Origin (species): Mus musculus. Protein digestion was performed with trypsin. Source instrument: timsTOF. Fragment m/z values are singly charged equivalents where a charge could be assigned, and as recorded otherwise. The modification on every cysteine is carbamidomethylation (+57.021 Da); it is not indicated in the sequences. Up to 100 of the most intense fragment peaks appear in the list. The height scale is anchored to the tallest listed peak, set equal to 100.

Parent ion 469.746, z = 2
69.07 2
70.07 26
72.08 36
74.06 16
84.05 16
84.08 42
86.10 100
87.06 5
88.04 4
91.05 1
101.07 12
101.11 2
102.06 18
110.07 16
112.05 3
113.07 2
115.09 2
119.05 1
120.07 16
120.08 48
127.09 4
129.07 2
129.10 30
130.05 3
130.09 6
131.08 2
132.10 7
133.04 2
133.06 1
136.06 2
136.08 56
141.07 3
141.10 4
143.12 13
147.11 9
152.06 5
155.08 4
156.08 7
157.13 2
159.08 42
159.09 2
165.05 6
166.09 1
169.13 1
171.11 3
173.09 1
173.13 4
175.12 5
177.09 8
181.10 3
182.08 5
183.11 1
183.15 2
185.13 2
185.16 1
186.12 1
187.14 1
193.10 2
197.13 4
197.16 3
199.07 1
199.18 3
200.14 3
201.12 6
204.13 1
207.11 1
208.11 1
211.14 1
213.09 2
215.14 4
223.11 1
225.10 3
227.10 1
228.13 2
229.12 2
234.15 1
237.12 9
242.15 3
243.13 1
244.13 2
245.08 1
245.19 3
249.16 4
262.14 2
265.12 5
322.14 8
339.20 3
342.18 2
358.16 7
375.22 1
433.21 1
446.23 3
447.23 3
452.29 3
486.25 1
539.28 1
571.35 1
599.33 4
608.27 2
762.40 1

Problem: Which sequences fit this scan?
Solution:
#1 KLDELYGT (very likely)

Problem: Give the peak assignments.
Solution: L/I immonium = 86.10; Y immonium = 136.08; y2-H2O+ = 159.08; K-NH3 immonium = 84.08; y1-H2O+ = 102.06; T immonium = 74.06; y1+ = 120.07; E-H2O immonium = 84.05; y2+ = 177.09; y3-H2O+ = 322.14; int. LDE = 358.16; b5+ = 599.33; D immonium = 88.04; b3-H2O+ = 339.20; a1+ = 101.11; b4+ = 486.25; a5+ = 571.35; b6+ = 762.40

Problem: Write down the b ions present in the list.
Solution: b4, b5 and b6.

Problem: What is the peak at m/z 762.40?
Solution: The ion observed at m/z 762.40 is b6+. It represents the first 6 residues (KLDELY), charge 1+.

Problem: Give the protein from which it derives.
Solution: Large ribosomal subunit protein uL4 (Rpl4, Q9D8E6), residues 259 to 266.